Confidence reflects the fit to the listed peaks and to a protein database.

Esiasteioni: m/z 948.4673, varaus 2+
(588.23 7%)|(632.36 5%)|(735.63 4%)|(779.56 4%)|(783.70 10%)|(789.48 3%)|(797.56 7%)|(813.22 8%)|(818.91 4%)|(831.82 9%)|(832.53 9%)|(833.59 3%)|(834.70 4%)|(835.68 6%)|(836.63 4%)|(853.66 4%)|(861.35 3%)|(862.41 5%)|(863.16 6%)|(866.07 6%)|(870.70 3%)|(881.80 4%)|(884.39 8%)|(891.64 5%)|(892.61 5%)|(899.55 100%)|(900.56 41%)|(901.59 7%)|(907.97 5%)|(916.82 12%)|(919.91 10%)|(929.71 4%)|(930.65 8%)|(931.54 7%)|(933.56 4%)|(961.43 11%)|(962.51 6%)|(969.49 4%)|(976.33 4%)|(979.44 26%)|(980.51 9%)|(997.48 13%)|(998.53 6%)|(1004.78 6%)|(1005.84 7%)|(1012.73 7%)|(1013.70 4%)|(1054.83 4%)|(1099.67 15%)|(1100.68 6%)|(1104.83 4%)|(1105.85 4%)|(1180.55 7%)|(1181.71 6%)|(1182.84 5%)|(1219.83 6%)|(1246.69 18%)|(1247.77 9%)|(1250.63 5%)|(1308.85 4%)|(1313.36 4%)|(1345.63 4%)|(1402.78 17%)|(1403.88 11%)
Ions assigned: y4 (588.23), y7 (899.55), y8 (1012.73), y9 (1099.67), y10 (1246.69), y11 (1345.63), y12 (1402.78), y13^2+ (783.70), b8 (797.56), b9 (884.39), b10 (997.48), b13 (1308.85), b7-18 (632.36), b10-18 (979.44), y7 13C (900.56), b10-18 13C (980.51), b10 13C (998.53), y8 13C (1013.70), y9 13C (1100.68), y10 13C (1247.77), y12 13C (1403.88)
Potential peptides:
1) TASAYGVM(ox)SIPTLM(ox)FFK [0.99]
Elemental formula: C87H134N18O25S2
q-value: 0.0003

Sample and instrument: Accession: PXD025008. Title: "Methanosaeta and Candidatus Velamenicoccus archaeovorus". The sample: run type: fraction series; organism: Methanosaeta and Candidatus Velamenicoccus archaeovorus (enrichment culture); material: cells; medium: methanogenic medium with limonene as carbon source; extract: 10 000 S pellet (10kS cells); fraction: gel slice 10. The protease here was trypsin. Fragmentation: CID; instrument: LTQ Orbitrap Velos. Fragment masses are of low resolution, good to about 0.5 m/z.